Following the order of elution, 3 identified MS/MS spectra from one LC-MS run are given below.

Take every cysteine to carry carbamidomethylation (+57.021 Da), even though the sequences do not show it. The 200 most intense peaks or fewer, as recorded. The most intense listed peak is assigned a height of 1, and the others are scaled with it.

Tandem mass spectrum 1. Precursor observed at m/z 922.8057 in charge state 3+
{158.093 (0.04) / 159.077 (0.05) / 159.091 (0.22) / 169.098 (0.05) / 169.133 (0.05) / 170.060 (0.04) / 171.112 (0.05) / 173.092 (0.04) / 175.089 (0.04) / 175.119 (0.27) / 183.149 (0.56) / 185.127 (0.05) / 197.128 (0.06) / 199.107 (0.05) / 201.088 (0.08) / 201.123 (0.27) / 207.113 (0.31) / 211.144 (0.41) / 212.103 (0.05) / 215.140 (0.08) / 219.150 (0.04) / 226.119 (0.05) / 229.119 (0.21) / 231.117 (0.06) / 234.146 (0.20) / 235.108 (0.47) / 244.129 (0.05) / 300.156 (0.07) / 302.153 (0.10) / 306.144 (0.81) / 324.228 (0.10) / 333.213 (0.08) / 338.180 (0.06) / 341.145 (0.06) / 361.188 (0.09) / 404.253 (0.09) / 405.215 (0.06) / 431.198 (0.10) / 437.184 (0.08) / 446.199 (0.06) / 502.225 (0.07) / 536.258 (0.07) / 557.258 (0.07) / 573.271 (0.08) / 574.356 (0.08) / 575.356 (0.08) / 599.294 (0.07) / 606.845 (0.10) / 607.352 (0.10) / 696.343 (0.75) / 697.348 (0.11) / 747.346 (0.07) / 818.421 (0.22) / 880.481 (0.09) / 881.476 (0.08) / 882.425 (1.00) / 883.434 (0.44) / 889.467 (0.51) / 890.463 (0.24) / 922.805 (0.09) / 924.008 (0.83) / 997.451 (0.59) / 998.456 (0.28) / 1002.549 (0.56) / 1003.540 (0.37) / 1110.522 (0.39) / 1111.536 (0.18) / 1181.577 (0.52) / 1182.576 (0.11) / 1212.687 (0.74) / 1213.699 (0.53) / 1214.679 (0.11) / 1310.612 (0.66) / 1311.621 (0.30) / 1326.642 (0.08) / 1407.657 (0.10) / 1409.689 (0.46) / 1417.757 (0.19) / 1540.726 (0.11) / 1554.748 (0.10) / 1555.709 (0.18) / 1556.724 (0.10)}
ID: WKGDIESFAGTSAGFPIIADEGLAVSK [high]
Assigned peaks: b2^2+ at 158.093, W immonium at 159.091, y2 at 234.146, int IAD at 300.156, int GFP at 302.153, int PII at 324.228, y3 at 333.213, y4 at 404.253, y6 at 574.356, y12^2+ at 606.845, y12^2+ M+1 at 607.352, y8 at 818.421, y9 at 889.467, y9 M+1 at 890.463, precursor^3+ at 922.805, y10 at 1002.549, y12 at 1212.687, y12 M+1 at 1213.699, b14 at 1407.657, b15 at 1554.748
Further peaks fit a co-eluting peptide: AYAMVEAIDWPGGFYR/2 at m/z 923.44, with y1 at 175.119, b2 at 235.108, b3 at 306.144, y2 at 338.180, b4 at 437.184, b5 at 536.258, y5 at 599.294, y7 at 882.425, y8 at 997.451, y10 at 1181.577, y11 at 1310.612, y12 at 1409.689, y13 at 1540.726

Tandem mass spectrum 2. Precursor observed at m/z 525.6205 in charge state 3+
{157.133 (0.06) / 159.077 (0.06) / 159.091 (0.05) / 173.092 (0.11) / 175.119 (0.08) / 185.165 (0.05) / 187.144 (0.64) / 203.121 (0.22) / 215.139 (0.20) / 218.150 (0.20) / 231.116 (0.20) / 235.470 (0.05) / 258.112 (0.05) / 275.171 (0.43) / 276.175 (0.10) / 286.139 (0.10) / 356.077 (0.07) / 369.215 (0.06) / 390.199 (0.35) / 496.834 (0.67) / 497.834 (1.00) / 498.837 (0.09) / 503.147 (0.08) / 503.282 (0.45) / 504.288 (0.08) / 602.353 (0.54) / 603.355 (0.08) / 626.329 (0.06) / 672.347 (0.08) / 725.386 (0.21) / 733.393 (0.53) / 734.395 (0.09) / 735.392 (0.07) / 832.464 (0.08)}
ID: TLTAVDAAVMVIDGAK [very high]
Assigned peaks: int TA at 173.092, a2 at 187.144, int VM-28 at 203.121, b2 at 215.139, y2 at 218.150, int VM at 231.116, y3 at 275.171, y3 M+1 at 276.175, int AVD at 286.139, b4-18 at 369.215, y4 at 390.199, y5 at 503.282, y5 M+1 at 504.288, y6 at 602.353, y6 M+1 at 603.355, b7 at 672.347, b8-18 at 725.386, y7 at 733.393, y7 M+1 at 734.395, y7 M+2 at 735.392, y8 at 832.464

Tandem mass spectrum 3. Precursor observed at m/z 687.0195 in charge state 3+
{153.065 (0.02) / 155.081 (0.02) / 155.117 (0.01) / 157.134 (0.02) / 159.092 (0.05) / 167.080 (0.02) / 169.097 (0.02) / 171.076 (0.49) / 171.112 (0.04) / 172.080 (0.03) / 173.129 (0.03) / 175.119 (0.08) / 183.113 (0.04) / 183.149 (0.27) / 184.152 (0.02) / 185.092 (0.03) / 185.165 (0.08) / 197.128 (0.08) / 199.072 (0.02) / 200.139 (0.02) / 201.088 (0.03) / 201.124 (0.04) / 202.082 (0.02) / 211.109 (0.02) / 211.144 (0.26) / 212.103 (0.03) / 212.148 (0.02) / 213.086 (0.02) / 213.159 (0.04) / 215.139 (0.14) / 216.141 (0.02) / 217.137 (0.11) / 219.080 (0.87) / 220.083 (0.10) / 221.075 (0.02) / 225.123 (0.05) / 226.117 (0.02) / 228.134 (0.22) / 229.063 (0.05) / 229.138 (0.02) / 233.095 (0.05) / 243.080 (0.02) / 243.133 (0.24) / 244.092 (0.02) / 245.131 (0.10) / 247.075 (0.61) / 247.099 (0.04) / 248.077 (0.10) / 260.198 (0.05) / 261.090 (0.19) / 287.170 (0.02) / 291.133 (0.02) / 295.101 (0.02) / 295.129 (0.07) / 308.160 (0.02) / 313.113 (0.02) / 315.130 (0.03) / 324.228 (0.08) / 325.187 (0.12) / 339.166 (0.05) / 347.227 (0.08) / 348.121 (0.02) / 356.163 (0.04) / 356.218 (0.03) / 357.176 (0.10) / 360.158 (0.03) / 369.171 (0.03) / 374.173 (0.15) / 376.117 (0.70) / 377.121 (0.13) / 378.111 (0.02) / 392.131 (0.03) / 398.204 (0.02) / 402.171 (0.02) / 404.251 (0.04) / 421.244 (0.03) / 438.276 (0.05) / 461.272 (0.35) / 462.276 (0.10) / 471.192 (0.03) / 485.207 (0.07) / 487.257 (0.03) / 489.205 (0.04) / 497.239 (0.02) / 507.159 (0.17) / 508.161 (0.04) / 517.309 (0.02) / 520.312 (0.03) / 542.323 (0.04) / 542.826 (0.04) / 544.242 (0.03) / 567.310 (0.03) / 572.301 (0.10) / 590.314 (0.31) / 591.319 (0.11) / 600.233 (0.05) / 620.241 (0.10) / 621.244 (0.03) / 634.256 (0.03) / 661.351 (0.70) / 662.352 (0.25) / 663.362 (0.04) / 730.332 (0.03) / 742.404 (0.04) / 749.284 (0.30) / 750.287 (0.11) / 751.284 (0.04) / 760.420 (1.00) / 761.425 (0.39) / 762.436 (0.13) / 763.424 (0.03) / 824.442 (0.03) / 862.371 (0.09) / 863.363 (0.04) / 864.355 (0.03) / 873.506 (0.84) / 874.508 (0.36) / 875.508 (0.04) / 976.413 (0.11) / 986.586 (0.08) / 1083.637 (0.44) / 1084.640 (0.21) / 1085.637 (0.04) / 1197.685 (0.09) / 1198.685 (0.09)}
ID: DMEMLEINPLIVAEGGSLK [very high]
Assigned peaks: int VA at 171.112, int SL-28 at 173.129, int SL-18 at 183.113, int PL-28 at 183.149, int PL-28 M+1 at 184.152, int IV-28 at 185.165, int IN-28 at 200.139, int AE at 201.088, int SL at 201.124, int GGS at 202.082, int PL at 211.144, int NP at 212.103, int PL M+1 at 212.148, int IV at 213.159, int LE-28 at 215.139, int LE-28 M+1 at 216.141, int ML-28 at 217.137, a2 at 219.080, a2 M+1 at 220.083, int LE-18 at 225.123, int IN at 228.134, b2-18 at 229.063, int IN M+1 at 229.138, int ME-28 at 233.095, int ME-18 at 243.080, int LE at 243.133, int EGG at 244.092, int ML at 245.131, b2 at 247.075, b2 M+1 at 248.077, y2 at 260.198, int ME at 261.090, int AEGG at 315.130, int PLI at 324.228, int INP at 325.187, int EIN-18 at 339.166, y3 at 347.227, a3 at 348.121, int EML-18 at 356.163, int LEI at 356.218, int EIN at 357.176, int EML at 374.173, b3 at 376.117, b3 M+1 at 377.121, int MEM at 392.131, y4 at 404.251, y5 at 461.272, y5 M+1 at 462.276, int MLEI at 487.257, b4 at 507.159, b4 M+1 at 508.161, y11^2+ at 542.323, y11^2+ M+1 at 542.826, y6-18 at 572.301, y6 at 590.314, y6 M+1 at 591.319, b5 at 620.241, b5 M+1 at 621.244, y7 at 661.351, y7 M+1 at 662.352, y8-18 at 742.404, b6 at 749.284, b6 M+1 at 750.287, y8 at 760.420, y8 M+1 at 761.425, b7 at 862.371, y9 at 873.506, y9 M+1 at 874.508, y9 M+2 at 875.508, b8 at 976.413, y10 at 986.586, y11 at 1083.637, y11 M+1 at 1084.640, y11 M+2 at 1085.637, y12 at 1197.685, y12 M+1 at 1198.685

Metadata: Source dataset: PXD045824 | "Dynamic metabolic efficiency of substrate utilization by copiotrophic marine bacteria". Organisms in this study: Alteromonas macleodii and Ruegeria pomeroyi DSS-3. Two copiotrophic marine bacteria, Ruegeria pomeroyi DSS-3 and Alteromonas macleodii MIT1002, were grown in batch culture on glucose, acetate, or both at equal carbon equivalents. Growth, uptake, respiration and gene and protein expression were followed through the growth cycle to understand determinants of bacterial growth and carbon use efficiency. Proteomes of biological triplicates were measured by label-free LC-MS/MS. Sample conditions: strain: DSS-3; material: cells; medium: acetate. Cleaved with trypsin. Source instrument: Orbitrap Fusion.